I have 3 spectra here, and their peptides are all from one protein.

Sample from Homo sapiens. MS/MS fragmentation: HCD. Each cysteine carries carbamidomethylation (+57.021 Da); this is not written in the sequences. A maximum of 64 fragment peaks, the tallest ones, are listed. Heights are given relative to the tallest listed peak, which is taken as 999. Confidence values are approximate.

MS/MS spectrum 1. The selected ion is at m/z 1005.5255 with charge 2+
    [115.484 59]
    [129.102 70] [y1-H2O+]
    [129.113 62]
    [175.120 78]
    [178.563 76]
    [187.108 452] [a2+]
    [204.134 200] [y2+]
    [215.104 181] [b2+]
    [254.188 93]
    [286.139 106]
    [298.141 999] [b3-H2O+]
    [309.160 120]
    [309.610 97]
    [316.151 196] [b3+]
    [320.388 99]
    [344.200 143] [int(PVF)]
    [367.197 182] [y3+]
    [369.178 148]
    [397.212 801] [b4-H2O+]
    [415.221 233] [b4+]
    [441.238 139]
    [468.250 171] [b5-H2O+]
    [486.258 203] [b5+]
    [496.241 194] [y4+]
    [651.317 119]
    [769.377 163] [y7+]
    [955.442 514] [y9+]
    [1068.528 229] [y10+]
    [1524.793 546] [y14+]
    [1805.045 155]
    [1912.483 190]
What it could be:
1. DVTVAPVFLLGESSVEYGK - near certain

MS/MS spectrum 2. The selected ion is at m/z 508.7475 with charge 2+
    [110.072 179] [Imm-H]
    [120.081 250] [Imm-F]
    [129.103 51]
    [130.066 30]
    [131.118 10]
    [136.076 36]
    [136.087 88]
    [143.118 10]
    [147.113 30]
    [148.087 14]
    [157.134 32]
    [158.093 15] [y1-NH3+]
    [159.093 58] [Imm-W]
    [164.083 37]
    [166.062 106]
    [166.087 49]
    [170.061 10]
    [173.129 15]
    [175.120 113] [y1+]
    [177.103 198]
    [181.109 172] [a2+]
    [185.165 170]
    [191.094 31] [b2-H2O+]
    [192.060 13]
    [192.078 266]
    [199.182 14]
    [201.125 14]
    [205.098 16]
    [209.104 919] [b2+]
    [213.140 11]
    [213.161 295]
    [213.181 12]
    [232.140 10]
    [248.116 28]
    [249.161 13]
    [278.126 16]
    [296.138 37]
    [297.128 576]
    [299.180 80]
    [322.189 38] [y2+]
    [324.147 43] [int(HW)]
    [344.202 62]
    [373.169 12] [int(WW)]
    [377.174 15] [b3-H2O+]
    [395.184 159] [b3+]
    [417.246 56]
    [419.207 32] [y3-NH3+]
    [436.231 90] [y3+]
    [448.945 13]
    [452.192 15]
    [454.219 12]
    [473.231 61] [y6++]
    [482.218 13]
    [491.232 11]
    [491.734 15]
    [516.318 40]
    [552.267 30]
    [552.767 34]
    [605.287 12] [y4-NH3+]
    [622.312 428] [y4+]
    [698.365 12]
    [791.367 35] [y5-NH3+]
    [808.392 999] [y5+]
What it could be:
1. AHWWNFR - near certain

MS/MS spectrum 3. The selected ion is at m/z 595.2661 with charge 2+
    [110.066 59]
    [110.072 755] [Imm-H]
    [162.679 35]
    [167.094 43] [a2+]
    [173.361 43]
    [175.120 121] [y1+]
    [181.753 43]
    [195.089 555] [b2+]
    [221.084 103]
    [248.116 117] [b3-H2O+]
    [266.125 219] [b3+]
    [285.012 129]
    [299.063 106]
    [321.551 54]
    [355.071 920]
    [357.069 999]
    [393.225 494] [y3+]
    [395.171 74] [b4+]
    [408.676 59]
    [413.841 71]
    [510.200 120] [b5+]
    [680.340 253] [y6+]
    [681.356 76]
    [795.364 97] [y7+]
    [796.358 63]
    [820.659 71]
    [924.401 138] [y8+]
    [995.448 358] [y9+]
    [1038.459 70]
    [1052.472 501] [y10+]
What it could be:
1. HGAEDATDAFR - near certain

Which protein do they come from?
Fatty acid desaturase 3 (FADS3, Q9Y5Q0).

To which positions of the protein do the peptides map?
HGAEDATDAFR (65-75), AHWWNFR (212-218), DVTVAPVFLLGESSVEYGK (234-252).

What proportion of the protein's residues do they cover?
Sequence coverage: 37/445 residues, 8%.